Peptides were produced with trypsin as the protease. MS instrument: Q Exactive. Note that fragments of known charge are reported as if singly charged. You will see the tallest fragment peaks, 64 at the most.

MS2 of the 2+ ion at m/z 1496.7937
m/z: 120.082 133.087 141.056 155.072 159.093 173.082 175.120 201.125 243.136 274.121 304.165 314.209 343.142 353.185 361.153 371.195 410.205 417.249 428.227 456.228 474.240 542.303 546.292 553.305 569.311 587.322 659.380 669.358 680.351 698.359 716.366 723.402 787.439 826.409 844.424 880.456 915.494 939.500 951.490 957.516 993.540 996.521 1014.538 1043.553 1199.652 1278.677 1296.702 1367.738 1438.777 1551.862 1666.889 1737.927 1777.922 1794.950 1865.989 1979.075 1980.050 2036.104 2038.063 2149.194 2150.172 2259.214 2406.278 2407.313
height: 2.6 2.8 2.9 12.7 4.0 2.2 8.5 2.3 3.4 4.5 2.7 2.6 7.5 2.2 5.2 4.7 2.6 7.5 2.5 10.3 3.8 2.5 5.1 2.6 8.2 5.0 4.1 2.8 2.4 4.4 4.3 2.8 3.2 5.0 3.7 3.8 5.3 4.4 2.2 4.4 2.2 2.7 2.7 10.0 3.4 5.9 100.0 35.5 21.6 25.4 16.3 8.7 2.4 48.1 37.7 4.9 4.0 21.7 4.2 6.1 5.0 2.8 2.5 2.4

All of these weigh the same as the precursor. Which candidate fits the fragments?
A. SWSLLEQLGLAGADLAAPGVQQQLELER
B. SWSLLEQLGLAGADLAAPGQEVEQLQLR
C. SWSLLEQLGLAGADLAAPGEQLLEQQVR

Candidate A. In terms of matched b and y ions, the counts are 29 for A, 22 for B and 22 for C.

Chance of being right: 0.99
Peaks accounted for:
1296.702  y11
1794.950  y17
1865.989  y18
1367.738  y12
1551.862  y14
2036.104  y20
1438.777  y13
1666.889  y15
456.228  b4-H2O
1043.553  y8
1737.927  y16
175.120  y1
569.311  b5-H2O
343.142  b3-H2O
417.249  y3
2149.194  y21
1278.677  y11-H2O
915.494  y7
361.153  b3
546.292  y4
587.322  b5
826.409  b7-H2O
1979.075  y19
371.195  int LEQ
274.121  b2
698.359  b6-H2O
957.516  b8
939.500  b8-H2O
716.366  b6
659.380  y5
159.093  imm W
474.240  b4
844.424  b7
1199.652  y10
243.136  int LE
787.439  y6
2259.214  y22-H2O
996.521  b9-H2O
304.165  y2
1014.538  b9
314.209  int SLL
2406.278  y23
1777.922  y17-NH3
201.125  int SL
353.185  int LEQ-H2O